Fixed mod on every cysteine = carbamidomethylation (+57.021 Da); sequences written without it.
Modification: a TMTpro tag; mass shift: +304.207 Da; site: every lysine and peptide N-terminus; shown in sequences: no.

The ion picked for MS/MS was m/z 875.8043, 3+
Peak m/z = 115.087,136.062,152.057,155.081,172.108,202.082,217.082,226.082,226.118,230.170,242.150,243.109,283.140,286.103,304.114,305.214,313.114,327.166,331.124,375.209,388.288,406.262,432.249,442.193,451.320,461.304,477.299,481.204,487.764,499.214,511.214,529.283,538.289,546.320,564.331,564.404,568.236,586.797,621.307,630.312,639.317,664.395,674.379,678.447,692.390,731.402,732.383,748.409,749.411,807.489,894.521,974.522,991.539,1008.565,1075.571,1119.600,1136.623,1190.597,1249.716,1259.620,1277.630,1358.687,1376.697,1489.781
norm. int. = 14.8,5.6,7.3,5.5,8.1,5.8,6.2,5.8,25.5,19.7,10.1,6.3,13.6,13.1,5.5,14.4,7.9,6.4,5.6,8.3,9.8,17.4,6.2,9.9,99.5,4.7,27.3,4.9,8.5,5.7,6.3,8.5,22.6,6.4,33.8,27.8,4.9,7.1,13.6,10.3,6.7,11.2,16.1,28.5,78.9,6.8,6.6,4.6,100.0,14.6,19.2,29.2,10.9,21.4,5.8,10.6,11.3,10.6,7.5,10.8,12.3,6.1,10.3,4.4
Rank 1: TASQGPQTDSVIQNSENIK - secure
Formula: C98[13C]14H187N27[15N]4O40
Precursor mass error: +0.3 ppm
Matched intensity: 80%
Bond coverage: 17 of 18
Species: Homo sapiens
Peak annotations: 155.081 internal GP, 202.082 internal NS, 217.082 internal TD, 226.118 internal PQ, 242.150 internal IQ, 243.109 internal QN, 283.140 internal QGP, 286.103 internal TDS-H2O, 304.114 internal TDS, 305.214 cleaved tag, 313.114 internal NSE-H2O, 327.166 internal PQT, 331.124 internal NSE, 406.262 b1+, 442.193 internal PQTD, 451.320 y1+, 477.299 b2+, 546.320 b3-H2O+, 564.331 b3+, 564.404 y2+, 664.395 a4+, 674.379 b4-H2O+, 678.447 y3+, 692.390 b4+, 731.402 b5-H2O+, 732.383 b5-NH3+, 749.411 b5+, 807.489 y4+, 894.521 y5+, 974.522 b7+, 991.539 y6-NH3+, 1008.565 y6+, 1075.571 b8+, 1119.600 y7-NH3+, 1136.623 y7+, 1190.597 b9+, 1249.716 y8+, 1259.620 b10-H2O+, 1277.630 b10+, 1358.687 b11-H2O+, 1376.697 b11+, 1489.781 b12+

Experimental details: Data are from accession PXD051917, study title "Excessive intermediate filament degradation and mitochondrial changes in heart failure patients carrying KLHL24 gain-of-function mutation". The analysed material came from Homo sapiens. Proteins were subjected to digestion with trypsin. Mass spectrometer: Orbitrap Exploris 480. Fragmentation method: HCD.